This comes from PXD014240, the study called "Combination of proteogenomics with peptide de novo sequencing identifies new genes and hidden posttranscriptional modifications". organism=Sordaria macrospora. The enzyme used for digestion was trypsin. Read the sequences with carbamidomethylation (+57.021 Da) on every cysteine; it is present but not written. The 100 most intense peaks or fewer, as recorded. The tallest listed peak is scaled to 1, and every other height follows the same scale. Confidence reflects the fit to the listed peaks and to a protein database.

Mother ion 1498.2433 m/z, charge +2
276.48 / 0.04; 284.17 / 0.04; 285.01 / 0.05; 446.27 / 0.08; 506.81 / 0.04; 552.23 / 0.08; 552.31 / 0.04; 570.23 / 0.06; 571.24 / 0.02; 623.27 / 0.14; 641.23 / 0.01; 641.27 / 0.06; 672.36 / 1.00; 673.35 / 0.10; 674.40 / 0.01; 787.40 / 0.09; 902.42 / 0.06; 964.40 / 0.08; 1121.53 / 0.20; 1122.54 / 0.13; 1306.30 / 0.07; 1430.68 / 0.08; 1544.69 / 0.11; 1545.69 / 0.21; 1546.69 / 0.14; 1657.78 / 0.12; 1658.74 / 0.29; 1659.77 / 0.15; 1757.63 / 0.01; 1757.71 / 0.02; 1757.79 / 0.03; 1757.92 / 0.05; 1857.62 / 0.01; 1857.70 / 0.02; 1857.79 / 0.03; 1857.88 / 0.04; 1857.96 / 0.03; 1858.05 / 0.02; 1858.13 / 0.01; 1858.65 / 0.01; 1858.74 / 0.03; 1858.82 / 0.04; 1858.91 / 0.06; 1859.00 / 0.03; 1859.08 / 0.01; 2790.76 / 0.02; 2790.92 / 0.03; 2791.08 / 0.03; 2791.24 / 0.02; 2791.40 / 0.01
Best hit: QLEDTAGPVNITVIDADDLLDDPEGTLR (prob. 90%)
PTMs: none | Chemical formula: C127H207N33O50 | Calculated mass: 2994.4670 Da | Mass error: +1.7 ppm | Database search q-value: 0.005 | From protein: P-loop containing nucleoside triphosphate hydrolase protein (SMACR_08099, A0A8S8ZKT5) | Position in protein: 236-263 | Observed mass: 2994.472 Da
Matched peaks: y4 = 446.27 | b5-NH3 = 570.23 | b6-NH3 = 641.27 | y6 = 672.36 | y7 = 787.40 | y8 = 902.42 | b11-NH3 = 1121.53 | b11-NH3 isotope = 1122.54 | y14 = 1544.69 | y15 = 1657.78 | y17 = 1857.88